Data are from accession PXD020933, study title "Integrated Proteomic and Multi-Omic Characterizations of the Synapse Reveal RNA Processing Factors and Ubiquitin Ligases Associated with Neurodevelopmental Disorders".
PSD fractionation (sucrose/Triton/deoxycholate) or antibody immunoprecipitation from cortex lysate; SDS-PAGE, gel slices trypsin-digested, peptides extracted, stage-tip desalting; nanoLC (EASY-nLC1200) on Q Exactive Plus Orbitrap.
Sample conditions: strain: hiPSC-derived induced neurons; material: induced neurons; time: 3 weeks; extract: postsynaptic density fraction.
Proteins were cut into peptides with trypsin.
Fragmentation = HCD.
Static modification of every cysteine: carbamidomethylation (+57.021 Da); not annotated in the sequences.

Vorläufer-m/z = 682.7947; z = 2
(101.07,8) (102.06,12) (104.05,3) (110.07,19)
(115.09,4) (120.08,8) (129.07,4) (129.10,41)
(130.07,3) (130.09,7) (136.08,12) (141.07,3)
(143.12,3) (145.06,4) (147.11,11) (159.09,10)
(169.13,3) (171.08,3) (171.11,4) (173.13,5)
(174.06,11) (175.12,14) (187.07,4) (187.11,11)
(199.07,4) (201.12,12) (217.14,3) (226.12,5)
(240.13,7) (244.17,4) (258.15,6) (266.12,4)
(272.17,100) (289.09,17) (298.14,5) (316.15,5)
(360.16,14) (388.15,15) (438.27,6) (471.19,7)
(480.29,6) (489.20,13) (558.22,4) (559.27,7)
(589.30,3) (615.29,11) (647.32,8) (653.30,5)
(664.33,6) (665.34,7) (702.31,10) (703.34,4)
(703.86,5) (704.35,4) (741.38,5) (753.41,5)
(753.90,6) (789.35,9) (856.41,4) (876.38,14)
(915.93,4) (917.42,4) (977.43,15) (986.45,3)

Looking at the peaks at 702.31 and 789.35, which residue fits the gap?
The residue matching the gap of 87.04 is serine (S), residue mass 87.03.

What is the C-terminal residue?
Arginine, i.e. R.

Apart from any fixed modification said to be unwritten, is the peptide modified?
Yes, namely acetylation on the N-terminus.

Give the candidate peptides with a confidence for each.
[Acetyl]-MDVTSSSGGGGDPR
Chance of being right: 0.99
Other candidates: nothing close

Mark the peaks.
104.05	imm M
145.06	SG internal
173.13	VT-CO internal
174.06	b1
175.12	y1
201.12	VT internal
272.17	y2
289.09	b2
298.14	DVT-H2O internal
316.15	DVT internal
360.16	a3
388.15	b3
471.19	b4-H2O
489.20	b4
558.22	b5-H2O
615.29	y7
702.31	y8
789.35	y9
876.38	y10
977.43	y11

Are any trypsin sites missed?
No missed sites.

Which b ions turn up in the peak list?
b1, b2, b3 and b4.